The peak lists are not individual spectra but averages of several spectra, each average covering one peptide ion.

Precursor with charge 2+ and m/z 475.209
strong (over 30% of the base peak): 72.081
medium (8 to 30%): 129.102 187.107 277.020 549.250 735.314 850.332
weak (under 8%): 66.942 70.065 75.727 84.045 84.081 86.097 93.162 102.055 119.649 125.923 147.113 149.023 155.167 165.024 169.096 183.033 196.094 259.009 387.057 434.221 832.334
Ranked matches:
1. VDGEDTGEK [0.99]
Elemental formula: C37H60N10O19
Calculated monoisotopic mass: 948.4036 Da
Explained intensity: 72%
Backbone bonds with an ion: 5 of 8
Ion assignments:
m/z 147.113: y1
m/z 434.221: y4
m/z 549.250: y5
m/z 735.314: y7
m/z 850.332: y8
m/z 129.102: y1-H2O
m/z 832.334: y8-H2O
m/z 187.107: a2
m/z 72.081: imm(V)
m/z 84.045: imm(E-H2O)
m/z 84.081: imm(K-NH3)
m/z 102.055: imm(E)

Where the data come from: The sample material stems from Mus musculus. The fragmentation method was HCD.